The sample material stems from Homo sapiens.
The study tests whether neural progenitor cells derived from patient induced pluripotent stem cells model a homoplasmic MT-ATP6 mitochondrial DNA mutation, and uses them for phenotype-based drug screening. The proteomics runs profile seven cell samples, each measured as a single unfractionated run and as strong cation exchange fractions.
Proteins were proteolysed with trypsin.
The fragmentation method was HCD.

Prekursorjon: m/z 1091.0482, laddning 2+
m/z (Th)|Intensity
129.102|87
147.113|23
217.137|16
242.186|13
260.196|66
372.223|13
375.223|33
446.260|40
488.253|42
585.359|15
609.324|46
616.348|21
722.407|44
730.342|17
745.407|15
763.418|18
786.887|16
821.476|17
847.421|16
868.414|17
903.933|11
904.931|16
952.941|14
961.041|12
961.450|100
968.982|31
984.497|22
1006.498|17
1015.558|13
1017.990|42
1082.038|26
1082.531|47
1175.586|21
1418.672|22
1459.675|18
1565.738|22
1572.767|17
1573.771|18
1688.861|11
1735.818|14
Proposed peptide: MLKDKFNEC(+57.02)GHVLYADIK, 0.99
Modified residues: carbamidomethylation on C9; Molecular formula: C97H153N25O28S2; Calculated monoisotopic mass: 2180.0758 Da; Mass error: +2.8 ppm; Backbone bonds with an ion: 14 of 17; Protein: Heterogeneous nuclear ribonucleoprotein M (HNRNPM, P52272); Location: 668-685; Taxon: Homo sapiens
Fragment ions: 129.102 y1-H2O+, 147.113 y1+, 217.137 a2+, 242.186 y2-H2O+, 260.196 y2+, 372.223 internal KDK, 375.223 y3+, 446.260 y4+, 488.253 b4+, 609.324 y5+, 616.348 b5+, 722.407 y6+, 730.342 b12++, 745.407 b6-H2O+, 763.418 b6+, 786.887 b13++, 821.476 y7+, 847.421 y14++, 868.414 b14++, 903.933 b15++, 904.931 y15++, 952.941 b16-NH3++, 961.450 b16++, 968.982 y16++, 1006.498 b8+, 1015.558 y9+, 1017.990 b17++, 1082.038 prec-H2O++, 1082.531 prec-NH3++, 1175.586 y10+, 1418.672 y12+, 1459.675 b12+, 1565.738 y13+, 1572.767 b13+, 1573.771 b13+ isotope, 1735.818 b14+